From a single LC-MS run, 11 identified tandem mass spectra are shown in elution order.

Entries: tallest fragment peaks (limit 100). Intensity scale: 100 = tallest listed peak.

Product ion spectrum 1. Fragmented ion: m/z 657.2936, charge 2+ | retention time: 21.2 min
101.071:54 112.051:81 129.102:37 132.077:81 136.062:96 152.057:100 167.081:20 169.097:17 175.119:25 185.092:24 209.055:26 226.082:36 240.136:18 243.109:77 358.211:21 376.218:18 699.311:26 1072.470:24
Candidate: NQADSVC[Carbamidomethyl]YQTK [90%]
Molecular formula: C53H84N16O21S
Error: +0.7 ppm
Bonds covered: 3 of 10
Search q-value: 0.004
Protein match: Chaperone protein DnaK (dnaK, G9FI63)
What each peak is: b2 at 243.109, imm. Q at 101.071, y1-H2O at 129.102, b2-NH3 at 226.082, y5 at 699.311, y3-H2O at 358.211, y3 at 376.218

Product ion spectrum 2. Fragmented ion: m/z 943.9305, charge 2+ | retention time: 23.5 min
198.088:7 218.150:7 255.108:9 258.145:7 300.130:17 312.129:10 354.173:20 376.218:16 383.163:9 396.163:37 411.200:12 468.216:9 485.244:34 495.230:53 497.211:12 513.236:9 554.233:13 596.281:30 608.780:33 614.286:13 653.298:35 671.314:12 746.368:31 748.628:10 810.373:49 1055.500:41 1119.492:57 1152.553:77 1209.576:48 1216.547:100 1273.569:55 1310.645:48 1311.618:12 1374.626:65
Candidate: GGGGAGGVTGPPPDGM[Oxidation]TEGTAK [90%]
Molecular formula: C76H123N23O31S
Error: -0.6 ppm
Bonds covered: 8 of 21
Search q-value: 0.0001
Protein match: CSD domain-containing protein (PANT1444_LOCUS2138, A0A7S0E1C4)
What each peak is: y12 at 1216.547, y12-CH4SO at 1152.553, y14 at 1374.626, y11 at 1119.492, y13 at 1273.569, b8-H2O at 495.230, y8 at 810.373, y13-CH4SO at 1209.576, y11-CH4SO at 1055.500, b7-H2O at 396.163, b10-H2O at 653.298, a8 at 485.244, y12^2 at 608.780, y8-CH4SO at 746.368, b9-H2O at 596.281, b5 at 300.130, y4 at 376.218, b9 at 614.286, b10 at 671.314, b8 at 513.236, y2 at 218.150, internal GVT at 258.145

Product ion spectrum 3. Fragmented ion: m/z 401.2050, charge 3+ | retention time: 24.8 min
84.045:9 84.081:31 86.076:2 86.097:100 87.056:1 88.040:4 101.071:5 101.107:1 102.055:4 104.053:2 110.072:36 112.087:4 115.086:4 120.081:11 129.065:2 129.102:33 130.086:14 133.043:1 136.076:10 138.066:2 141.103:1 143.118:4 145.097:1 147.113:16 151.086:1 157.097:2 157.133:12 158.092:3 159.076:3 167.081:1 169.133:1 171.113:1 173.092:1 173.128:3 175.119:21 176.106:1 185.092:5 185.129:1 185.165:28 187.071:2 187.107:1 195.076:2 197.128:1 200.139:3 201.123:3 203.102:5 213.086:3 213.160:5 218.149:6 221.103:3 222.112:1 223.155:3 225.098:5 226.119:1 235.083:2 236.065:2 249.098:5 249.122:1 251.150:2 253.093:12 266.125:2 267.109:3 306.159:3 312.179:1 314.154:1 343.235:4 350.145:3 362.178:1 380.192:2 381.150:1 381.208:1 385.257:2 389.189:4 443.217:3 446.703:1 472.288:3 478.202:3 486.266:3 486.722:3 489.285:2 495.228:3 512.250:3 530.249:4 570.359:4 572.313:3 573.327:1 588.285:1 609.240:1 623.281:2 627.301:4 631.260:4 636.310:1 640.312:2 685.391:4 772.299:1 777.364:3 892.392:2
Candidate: IVPDHQMYAK [99%]
Molecular formula: C54H84N14O15S
Error: -2.5 ppm
Bonds covered: 8 of 9
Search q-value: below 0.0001
Protein match: Nop domain-containing protein (PANT1444_LOCUS20872, A0A7S0NG10)
What each peak is: imm. L/I at 86.097, imm. H at 110.072, y1-H2O at 129.102, imm. K-NH3 at 84.081, a2 at 185.165, y1 at 147.113, y1-NH3 at 130.086, internal DH at 253.093, imm. Y at 136.076, imm. Q-NH3 at 84.045, y2 at 218.149, internal DH-CO at 225.098, internal PD-CO at 185.092, b2 at 213.160, imm. Q at 101.071, y6^2 at 389.189, imm. D at 88.040, y2-H2O at 200.139, internal PD at 213.086, y8^2 at 495.228, y6 at 777.364, y2-NH3 at 201.123, internal PDH at 350.145, internal PDHQ at 478.202, y4 at 512.250, internal HQ at 266.125, imm. M at 104.053, y7 at 892.392, y5 at 640.312, y5-NH3 at 623.281, internal VP at 197.128, y3 at 381.208, y7^2 at 446.703, internal DHQ at 381.150, internal PDHQM at 609.240, internal VP-CO at 169.133, imm. K at 101.107

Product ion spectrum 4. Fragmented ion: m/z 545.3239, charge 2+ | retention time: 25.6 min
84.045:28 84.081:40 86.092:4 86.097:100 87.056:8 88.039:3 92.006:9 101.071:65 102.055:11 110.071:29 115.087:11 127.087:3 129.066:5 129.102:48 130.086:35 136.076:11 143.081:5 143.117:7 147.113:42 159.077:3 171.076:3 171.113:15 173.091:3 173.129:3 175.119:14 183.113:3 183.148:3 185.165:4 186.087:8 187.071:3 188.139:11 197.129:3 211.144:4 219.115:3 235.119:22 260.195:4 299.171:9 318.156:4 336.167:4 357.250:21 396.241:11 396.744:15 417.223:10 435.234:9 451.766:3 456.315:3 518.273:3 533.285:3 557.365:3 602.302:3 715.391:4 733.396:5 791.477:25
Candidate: IGQPHTVPIK [99%]
Molecular formula: C50H84N14O13
Error: -0.9 ppm
Bonds covered: 7 of 9
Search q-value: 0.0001
What each peak is: imm. L/I at 86.097, imm. Q at 101.071, y1-H2O at 129.102, y1 at 147.113, imm. K-NH3 at 84.081, y1-NH3 at 130.086, imm. H at 110.071, imm. Q-NH3 at 84.045, y7 at 791.477, internal PH at 235.119, y3 at 357.250, b2 at 171.113, y7^2 at 396.241, b3 at 299.171, internal PHTV at 435.234, internal GQ at 186.087, a2 at 143.117, b7 at 733.396, internal PHT at 336.167, internal PI at 211.144, b7-H2O at 715.391, internal PHT-H2O at 318.156, y2 at 260.195, internal VP at 197.129, internal PI-CO at 183.148, y5 at 557.365, b5 at 533.285, y4 at 456.315

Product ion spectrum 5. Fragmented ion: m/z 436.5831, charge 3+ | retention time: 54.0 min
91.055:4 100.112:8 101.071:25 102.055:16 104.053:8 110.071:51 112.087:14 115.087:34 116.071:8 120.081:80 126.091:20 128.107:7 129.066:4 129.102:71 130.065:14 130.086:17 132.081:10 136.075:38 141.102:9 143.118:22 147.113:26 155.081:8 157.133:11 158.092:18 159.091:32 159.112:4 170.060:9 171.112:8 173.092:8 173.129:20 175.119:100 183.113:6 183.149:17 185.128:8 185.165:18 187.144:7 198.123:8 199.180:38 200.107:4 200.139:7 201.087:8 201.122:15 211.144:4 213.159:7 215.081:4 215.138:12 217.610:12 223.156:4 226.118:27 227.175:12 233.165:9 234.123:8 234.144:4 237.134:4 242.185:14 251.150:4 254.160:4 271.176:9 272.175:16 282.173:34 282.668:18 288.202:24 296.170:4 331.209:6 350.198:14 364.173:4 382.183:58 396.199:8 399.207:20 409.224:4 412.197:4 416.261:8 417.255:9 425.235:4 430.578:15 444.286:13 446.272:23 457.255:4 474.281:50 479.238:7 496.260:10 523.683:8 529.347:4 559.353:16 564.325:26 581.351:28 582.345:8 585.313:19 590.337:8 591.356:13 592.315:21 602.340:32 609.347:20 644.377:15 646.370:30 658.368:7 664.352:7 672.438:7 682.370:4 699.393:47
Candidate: LHTHLPISPHR [95%]
Molecular formula: C59H94N20O14
Error: +1.2 ppm
Bonds covered: 5 of 10
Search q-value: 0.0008
Protein match: Uncharacterized protein (PANT1444_LOCUS14240, A0A7S0EWU0)
What each peak is: y1 at 175.119, imm. H at 110.071, b6 at 699.393, b5 at 602.340, y5-NH3 at 592.315, y5 at 609.347, y1-NH3 at 158.092, prec-H2O^3 at 430.578, b6^2 at 350.198, imm. R-NH3 at 112.087, y4 at 496.260, y4-NH3 at 479.238, y5-H2O^2 at 296.170, a2 at 223.156, b2 at 251.150

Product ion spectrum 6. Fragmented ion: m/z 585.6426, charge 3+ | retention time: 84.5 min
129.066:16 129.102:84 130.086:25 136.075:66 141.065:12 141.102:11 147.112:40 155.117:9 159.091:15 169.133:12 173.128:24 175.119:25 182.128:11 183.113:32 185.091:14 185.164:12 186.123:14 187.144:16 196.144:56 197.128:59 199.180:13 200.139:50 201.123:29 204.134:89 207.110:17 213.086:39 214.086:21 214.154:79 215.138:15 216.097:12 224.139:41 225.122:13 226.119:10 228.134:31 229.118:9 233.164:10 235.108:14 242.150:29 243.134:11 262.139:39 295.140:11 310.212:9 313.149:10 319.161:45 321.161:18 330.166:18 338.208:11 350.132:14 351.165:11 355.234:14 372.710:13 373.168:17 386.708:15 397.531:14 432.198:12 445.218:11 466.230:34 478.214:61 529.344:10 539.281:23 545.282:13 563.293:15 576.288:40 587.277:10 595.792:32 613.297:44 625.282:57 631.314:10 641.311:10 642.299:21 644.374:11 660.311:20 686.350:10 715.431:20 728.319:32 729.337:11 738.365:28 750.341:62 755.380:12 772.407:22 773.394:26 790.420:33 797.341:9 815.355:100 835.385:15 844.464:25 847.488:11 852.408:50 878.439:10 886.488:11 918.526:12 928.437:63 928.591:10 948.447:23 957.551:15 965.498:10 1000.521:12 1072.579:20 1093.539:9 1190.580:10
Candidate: QVPHGGTLINLFSEDK [99%]
Molecular formula: C78H123N21O25
Error: +3.5 ppm
Bonds covered: 9 of 15
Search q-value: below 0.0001
Protein match: Sulfate adenylyltransferase (PANT1444_LOCUS11596, A0A7S0HQS1)
What each peak is: y1-H2O at 129.102, y4 at 478.214, y5 at 625.282, y7 at 852.408, a2 at 200.139, y1 at 147.112, b6 at 576.288, y2 at 262.139, b8 at 790.420, b2 at 228.134, y6 at 738.365, b8-NH3 at 773.394, y1-NH3 at 130.086, b8-H2O at 772.407, b7-NH3 at 660.311, b7-H2O^2 at 330.166, y3-H2O at 373.168, b8-H2O^2 at 386.708, internal PHGGTL at 563.293, y7-NH3 at 835.385, b10-NH3 at 1000.521, internal GGT at 216.097, b4-NH3 at 445.218, y8 at 965.498
Likely also present: QLLSDFFDGK, charge 2, m/z 585.30; its peaks: y2 at 204.134, b2 at 242.150, y3 at 319.161, b3 at 355.234, y4 at 466.230, y5 at 613.297, y6 at 728.319, y7 at 815.355, y8 at 928.437

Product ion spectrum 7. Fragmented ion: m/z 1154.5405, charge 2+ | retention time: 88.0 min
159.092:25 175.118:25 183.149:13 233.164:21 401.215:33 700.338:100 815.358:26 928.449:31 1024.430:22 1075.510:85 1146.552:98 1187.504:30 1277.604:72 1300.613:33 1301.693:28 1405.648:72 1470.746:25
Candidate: FLNEDNGLQMAFLDGNQPER [90%]
Molecular formula: C99H150N28O34S
Error: +3.2 ppm
Bonds covered: 9 of 19
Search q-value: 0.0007
Protein match: 15-cis-phytoene desaturase, chloroplastic/chromoplastic (PANT1444_LOCUS20777, A0A7S0NFU5)
What each peak is: y6 at 700.338, y10 at 1146.552, y9 at 1075.510, y12 at 1405.648, y11 at 1277.604, y3 at 401.215, y8 at 928.449, y7 at 815.358, y1 at 175.118, a2 at 233.164

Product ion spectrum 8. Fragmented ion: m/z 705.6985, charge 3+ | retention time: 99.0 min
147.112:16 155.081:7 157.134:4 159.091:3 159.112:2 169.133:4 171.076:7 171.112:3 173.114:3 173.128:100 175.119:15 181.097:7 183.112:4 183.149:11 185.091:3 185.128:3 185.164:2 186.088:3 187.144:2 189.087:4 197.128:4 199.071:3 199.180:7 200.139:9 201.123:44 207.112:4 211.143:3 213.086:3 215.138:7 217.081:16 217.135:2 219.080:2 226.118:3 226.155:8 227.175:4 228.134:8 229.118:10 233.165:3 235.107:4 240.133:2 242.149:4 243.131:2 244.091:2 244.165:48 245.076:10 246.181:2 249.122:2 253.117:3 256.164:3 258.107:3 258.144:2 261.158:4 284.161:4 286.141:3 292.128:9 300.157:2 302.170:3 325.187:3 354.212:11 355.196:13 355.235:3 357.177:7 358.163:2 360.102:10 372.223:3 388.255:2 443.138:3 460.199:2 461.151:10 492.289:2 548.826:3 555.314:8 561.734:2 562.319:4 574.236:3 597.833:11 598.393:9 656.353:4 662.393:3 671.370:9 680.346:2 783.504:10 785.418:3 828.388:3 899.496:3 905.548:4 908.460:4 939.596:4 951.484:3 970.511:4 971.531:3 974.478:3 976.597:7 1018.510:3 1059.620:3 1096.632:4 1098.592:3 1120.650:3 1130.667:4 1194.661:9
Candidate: SLTDEDLFAM[Oxidation]AGHILIQPK [99%]
Molecular formula: C94H151N23O30S
Error: +0.9 ppm
Bonds covered: 12 of 18
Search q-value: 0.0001
Protein match: Photosystem II cytochrome c550 (psbV, G9FI61)
What each peak is: a2 at 173.128, y2 at 244.165, b2 at 201.123, internal TD at 217.081, y1 at 147.112, y3-NH3 at 355.196, y3-H2O at 354.212, y11^2 at 597.833, internal DED at 360.102, internal DE at 245.076, internal TDED at 461.151, internal DL at 229.118, y5 at 598.393, y11 at 1194.661, y12^2 at 671.370, y2-H2O at 226.155, y9 at 976.597, internal IL-CO at 199.180, internal LT at 215.138, internal LF at 261.158, internal LT-H2O at 197.128, internal TD-CO at 189.087, internal IQ at 242.149, y11-CH4SO at 1130.667, y8 at 905.548, b2-H2O at 183.112, internal IL at 227.175, y10^2 at 562.319, b3-H2O at 284.161, y3 at 372.223, internal LF-CO at 233.165, internal QP at 226.118, internal LIQ at 355.235, y14^2 at 785.418, b3 at 302.170, internal TD-H2O at 199.071, internal EDL at 358.163, internal LT-CO at 187.144, internal AM[Oxidation] at 219.080

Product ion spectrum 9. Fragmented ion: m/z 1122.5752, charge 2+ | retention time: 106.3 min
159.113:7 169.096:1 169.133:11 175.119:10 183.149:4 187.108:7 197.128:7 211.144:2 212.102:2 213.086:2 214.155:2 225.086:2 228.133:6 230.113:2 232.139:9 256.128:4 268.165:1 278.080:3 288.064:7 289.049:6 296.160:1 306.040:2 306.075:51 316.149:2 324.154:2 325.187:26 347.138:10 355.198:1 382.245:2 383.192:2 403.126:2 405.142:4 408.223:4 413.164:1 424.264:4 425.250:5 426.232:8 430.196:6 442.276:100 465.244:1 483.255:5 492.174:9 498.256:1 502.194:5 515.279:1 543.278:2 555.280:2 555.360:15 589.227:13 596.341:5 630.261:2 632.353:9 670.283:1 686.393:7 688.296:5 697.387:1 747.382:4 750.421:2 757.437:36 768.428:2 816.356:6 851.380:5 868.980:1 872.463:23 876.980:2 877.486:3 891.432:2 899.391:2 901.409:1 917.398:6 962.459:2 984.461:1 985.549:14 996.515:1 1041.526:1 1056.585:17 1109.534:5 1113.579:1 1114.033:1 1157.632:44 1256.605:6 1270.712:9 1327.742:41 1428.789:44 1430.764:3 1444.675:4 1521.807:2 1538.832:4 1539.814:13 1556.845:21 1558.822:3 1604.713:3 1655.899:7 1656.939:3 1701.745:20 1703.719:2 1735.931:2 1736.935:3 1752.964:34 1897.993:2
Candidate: SVC[Carbamidomethyl]EP[Oxidation]VQTGITAIDAMIPIGR [90%]
Molecular formula: C95H162N26O32S2
Error: +3.1 ppm
Bonds covered: 17 of 20
Protein match: ATP synthase subunit alpha (atpA, G9FIC2)
What each peak is: y4 at 442.276, y11 at 1157.632, y14 at 1428.789, y13 at 1327.742, y7 at 757.437, y8 at 872.463, y15 at 1556.845, y10 at 1056.585, y5 at 555.360, y9 at 985.549, y15-NH3 at 1539.814, b5 at 589.227, y1 at 175.119, b3 at 347.138, y2 at 232.139, y12 at 1270.712, b2 at 187.108, a2 at 159.113, y6 at 686.393, y16 at 1655.899, internal VQ at 228.133, b8 at 917.398, b7 at 816.356, y4-NH3 at 425.250, b6 at 688.296, internal VC[Carbamidomethyl]EP[Oxidation] at 502.194, y4-H2O at 424.264, y15-H2O at 1538.832, internal IP-CO at 183.149, internal QT at 230.113, internal IP at 211.144, internal QT-H2O at 212.102, internal C[Carbamidomethyl]EP[Oxidation] at 403.126, y18 at 1897.993, b8-H2O at 899.391, internal PIG at 268.165, b2-H2O at 169.096, b6-H2O at 670.283
Likely also present: SDINLPC[Carbamidomethyl]GM[Oxidation]FFAQDWASLR, charge 2, m/z 1122.52; its peaks: b3 at 316.149, b5 at 543.278, y5 at 632.353, y14 at 1701.745

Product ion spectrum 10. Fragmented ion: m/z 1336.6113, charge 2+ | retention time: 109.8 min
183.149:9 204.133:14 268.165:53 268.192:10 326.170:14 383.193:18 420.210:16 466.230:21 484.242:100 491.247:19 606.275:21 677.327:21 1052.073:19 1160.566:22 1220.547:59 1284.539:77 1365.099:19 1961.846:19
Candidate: DLPGITDPLGFFDPM[Oxidation]GFTEDASEGK [90%]
Molecular formula: C119H174N26O42S
Error: +3.0 ppm
Bonds covered: 7 of 24
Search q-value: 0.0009
Protein match: Uncharacterized protein (PANT1444_LOCUS19713, A0A7S0I2E6)
What each peak is: internal PGITD at 484.242, y12 at 1284.539, y12-CH4SO at 1220.547, internal LPG at 268.165, y6 at 606.275, internal PLGFFD at 677.327, y5 at 491.247, b4 at 383.193, y4 at 420.210, y2 at 204.133, b3 at 326.170

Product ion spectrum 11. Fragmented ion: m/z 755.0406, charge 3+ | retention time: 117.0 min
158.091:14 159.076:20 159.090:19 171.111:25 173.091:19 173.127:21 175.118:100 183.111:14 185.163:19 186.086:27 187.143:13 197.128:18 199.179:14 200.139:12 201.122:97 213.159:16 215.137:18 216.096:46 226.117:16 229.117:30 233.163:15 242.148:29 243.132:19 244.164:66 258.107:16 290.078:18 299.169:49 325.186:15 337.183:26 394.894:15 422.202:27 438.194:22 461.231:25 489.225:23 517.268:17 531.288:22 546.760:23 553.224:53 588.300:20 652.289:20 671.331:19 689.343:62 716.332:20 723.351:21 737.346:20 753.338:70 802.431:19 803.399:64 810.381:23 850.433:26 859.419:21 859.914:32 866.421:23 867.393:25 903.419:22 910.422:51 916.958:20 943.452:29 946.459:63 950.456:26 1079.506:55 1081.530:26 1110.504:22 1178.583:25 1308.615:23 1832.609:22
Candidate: QGLMTTVHAATASQLTVDGSM[Oxidation]K [90%]
Molecular formula: C93H159N27O34S2
Error: +0.7 ppm
Bonds covered: 7 of 21
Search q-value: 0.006
Protein match: Glyceraldehyde-3-phosphate dehydrogenase (PANT1444_LOCUS10262, A0A7S0EMD8)
What each peak is: y7 at 753.338, y7-CH4SO at 689.343, y5 at 553.224, b3 at 299.169, b2 at 186.086, b9-H2O^2 at 461.231, y8 at 866.421, y9-NH3^2 at 489.225, y4 at 438.194, y6 at 652.289, a2 at 158.091

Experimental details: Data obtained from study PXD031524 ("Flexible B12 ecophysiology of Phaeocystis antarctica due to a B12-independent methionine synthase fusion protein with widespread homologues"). The sample analysed here came from Phaeocystis antarctica. The study examines how the Antarctic haptophyte Phaeocystis antarctica responds to a matrix of iron and vitamin B12 conditions, testing whether it requires B12. Cultures were analysed by label-free shotgun proteomics with proteogenomics, which detected a B12-independent methionine synthase fusion protein (MetE-fusion). Proteins were digested with trypsin. Analysis was carried out on Q Exactive.